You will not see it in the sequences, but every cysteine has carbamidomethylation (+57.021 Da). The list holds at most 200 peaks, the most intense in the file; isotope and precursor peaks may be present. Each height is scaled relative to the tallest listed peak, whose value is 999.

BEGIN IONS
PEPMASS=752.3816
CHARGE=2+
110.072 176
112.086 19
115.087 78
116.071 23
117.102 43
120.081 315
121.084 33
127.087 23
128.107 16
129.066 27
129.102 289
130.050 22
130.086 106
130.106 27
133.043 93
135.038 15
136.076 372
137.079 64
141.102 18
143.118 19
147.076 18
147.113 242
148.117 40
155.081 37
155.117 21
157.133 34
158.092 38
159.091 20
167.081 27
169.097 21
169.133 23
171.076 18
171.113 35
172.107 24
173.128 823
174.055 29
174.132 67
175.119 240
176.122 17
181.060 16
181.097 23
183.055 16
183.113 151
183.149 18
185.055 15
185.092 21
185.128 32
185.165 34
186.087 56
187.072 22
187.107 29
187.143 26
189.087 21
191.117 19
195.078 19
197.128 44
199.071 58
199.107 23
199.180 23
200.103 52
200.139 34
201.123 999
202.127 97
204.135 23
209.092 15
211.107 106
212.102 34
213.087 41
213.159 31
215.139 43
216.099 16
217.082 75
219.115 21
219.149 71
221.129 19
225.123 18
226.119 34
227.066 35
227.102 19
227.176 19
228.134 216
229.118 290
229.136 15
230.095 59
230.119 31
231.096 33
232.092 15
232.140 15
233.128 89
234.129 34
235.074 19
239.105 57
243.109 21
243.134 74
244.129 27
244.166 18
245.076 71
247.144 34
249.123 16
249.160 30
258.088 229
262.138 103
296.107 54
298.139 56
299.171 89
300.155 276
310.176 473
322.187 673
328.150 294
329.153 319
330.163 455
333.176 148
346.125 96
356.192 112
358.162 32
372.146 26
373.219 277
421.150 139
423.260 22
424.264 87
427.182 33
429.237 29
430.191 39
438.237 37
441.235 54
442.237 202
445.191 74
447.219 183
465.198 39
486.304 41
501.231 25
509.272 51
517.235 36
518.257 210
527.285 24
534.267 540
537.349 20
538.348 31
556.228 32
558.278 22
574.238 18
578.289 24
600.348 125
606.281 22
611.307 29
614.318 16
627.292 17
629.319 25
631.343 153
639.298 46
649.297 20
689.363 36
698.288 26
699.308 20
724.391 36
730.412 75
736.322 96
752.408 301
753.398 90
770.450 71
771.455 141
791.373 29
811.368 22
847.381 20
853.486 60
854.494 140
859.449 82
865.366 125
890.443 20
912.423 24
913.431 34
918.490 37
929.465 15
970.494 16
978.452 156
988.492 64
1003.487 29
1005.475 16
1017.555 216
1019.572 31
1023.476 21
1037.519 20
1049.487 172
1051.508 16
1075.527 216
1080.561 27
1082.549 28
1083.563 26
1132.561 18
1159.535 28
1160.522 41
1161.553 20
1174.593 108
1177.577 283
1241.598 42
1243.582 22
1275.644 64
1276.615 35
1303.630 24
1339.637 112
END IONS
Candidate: SLEVSEEVLANADK - secure, 99%
Precursor error: +1.5 ppm
Share of listed intensity explained: 31%
Peak annotations:
| m/z | ion |
|---|---|
| 129.102 | y1-18 |
| 130.086 | y1-17 |
| 130.106 | y1-18 isotope |
| 147.113 | y1 |
| 148.117 | y1 isotope |
| 173.128 | a2 |
| 174.132 | a2 isotope |
| 183.113 | b2-18 |
| 201.123 | b2 |
| 202.127 | b2 isotope |
| 244.129 | y2-18 |
| 262.138 | y2 |
| 299.171 | LAN internal |
| 330.163 | b3 |
| 333.176 | y3 |
| 346.125 | SEE internal |
| 358.162 | EEV internal |
| 429.237 | b4 |
| 430.191 | y4-17 |
| 445.191 | EVSE internal |
| 447.219 | y4 |
| 501.231 | y5-17 |
| 518.257 | y5 |
| 614.318 | y6-17 |
| 627.292 | b6-18 |
| 631.343 | y6 |
| 730.412 | y7 |
| 859.449 | y8 |
| 988.492 | y9 |
| 1075.527 | y10 |
| 1174.593 | y11 |
| 1303.630 | y12 |
| 1339.637 | b13-18 |

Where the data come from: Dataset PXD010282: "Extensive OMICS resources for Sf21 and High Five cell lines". The study covers Spodoptera frugiperda and Trichoplusia ni. The sample: strain: Sf21; material: cells; extract: tryptic peptides, high pH reversed-phase prefractionated; method: MaxQuant Andromeda peak list, HCD FTMS. The proteins were cleaved with trypsin. Where isotope peaks gave a fragment's charge, it was converted to its singly charged m/z.